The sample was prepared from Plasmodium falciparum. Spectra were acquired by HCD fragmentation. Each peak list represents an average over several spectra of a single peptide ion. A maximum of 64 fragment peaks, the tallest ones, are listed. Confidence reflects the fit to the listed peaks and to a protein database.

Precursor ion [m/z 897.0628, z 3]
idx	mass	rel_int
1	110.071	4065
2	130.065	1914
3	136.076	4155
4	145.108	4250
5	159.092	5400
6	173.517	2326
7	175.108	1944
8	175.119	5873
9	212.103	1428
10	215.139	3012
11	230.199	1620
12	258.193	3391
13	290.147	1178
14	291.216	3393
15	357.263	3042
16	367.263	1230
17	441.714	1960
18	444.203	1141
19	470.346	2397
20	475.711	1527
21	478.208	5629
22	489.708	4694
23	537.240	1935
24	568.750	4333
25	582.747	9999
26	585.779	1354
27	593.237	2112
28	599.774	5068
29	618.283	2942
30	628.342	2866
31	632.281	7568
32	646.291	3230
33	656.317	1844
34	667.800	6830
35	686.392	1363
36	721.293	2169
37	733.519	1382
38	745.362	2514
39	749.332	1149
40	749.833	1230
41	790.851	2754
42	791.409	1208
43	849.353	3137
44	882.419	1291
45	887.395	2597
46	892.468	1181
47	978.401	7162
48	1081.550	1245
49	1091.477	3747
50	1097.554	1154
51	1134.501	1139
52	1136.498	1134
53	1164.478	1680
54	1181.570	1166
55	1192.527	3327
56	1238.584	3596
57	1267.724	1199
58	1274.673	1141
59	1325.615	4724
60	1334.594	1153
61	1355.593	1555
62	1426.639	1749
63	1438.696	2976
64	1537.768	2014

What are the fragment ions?
175.119 y1, 290.147 y2, 478.208 y4, 593.237 y5, 721.293 y6, 849.353 y7, 1091.477 y9, 1192.527 y10, 1355.593 y11, 1426.639 y12, 978.401 b7, 489.708 b7(2+), 1164.478 b8, 582.747 b8(2+), 632.281 b9(2+), 1334.594 b10, 667.800 b10(2+), 749.332 b11(2+), 537.240 y9-H2O(2+), 790.851 b12-H2O(2+), 1136.498 a8, 215.139 int. TL, 136.076 imm Y, 159.092 imm W, 145.108 whole tag, 749.833 b11(2+) isotope

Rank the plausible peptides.
(itraq4)-ERDSEGC(cam)WVAYTLEQQDGMDR (prob. 0.99)

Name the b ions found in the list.
b7, b8, b9, b10 and b11.

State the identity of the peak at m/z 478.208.
m/z 478.208, ion y4, the last 4 residues (GMDR), charge 1+.